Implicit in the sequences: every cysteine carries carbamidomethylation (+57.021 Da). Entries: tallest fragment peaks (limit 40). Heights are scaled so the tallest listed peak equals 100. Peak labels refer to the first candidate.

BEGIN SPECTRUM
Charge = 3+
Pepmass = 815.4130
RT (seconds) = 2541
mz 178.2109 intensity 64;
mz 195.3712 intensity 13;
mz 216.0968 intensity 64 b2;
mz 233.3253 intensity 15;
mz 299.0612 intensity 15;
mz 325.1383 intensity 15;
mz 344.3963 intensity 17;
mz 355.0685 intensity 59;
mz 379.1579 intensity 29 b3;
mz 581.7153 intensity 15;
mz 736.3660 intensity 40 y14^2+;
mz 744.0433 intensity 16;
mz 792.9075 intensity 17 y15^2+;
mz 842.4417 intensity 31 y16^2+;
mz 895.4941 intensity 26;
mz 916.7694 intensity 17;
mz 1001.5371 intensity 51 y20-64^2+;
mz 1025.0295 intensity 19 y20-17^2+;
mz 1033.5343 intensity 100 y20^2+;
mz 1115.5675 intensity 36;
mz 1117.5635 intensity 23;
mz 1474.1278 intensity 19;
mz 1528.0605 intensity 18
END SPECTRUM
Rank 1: SQYPDAVVLPGATSLPPASDM[Oxidation]RR [low]
Observed mass: 2443.217 Da

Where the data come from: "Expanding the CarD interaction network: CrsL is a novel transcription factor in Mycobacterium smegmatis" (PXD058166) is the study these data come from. The sample analysed here came from Mycolicibacterium smegmatis. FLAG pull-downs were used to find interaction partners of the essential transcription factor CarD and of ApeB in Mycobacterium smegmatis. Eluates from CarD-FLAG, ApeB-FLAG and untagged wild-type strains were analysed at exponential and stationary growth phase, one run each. The sample: material: cells; genotype: wild type (untagged); time: stationary phase (24 h); medium: Middlebrook 7H9 with 0.2% glycerol and 0.05% Tween 80; extract: anti-FLAG immunoprecipitation eluate. Protease: trypsin. These are HCD spectra acquired on Orbitrap Fusion Lumos.